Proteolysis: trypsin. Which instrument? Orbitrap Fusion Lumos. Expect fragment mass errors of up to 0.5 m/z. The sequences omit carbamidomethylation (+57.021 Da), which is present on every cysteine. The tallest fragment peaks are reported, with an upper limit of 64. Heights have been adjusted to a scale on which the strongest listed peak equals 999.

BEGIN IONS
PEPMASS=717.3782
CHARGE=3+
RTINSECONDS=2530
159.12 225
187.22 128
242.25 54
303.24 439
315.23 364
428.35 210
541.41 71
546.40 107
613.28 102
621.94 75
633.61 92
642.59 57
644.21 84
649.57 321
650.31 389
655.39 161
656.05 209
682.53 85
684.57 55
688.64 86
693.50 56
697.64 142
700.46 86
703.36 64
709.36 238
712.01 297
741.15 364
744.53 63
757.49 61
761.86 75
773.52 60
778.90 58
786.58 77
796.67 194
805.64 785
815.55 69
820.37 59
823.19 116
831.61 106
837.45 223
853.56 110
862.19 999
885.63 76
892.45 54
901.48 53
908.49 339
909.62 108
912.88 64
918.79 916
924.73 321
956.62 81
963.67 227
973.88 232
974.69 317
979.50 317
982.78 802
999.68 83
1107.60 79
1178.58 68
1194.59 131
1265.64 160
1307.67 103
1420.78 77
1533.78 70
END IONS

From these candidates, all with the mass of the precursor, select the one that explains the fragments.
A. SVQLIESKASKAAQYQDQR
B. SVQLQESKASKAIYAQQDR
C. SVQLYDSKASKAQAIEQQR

A (SVQLIESKASKAAQYQDQR). Ion types: b and y; matched: 25 for A, 8 for B and 9 for C.

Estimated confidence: 0.99
Marked peaks:
a_2: 159.12
b_2: 187.22
y_2: 303.24
b_3: 315.23
b_4: 428.35
b_5: 541.41
y_4: 546.40
b_12^2: 621.94
y_11^2: 633.61
y_17^3: 655.39
y_18^3 or y_12-H2O^2: 688.64
y_12^2: 697.64
y_5: 709.36
y_13^2: 741.15
b_7: 757.49
y_14-H2O^2: 796.67
y_14^2: 805.64
y_6-NH3: 820.37
y_6: 837.45
y_15^2: 862.19
b_8: 885.63
y_7: 908.49
y_7 13C: 909.62
y_16^2: 918.79
b_17^2: 924.73
b_9: 956.62
y_8: 979.50
y_17^2: 982.78
y_9: 1107.60
y_10: 1194.59
y_11: 1265.64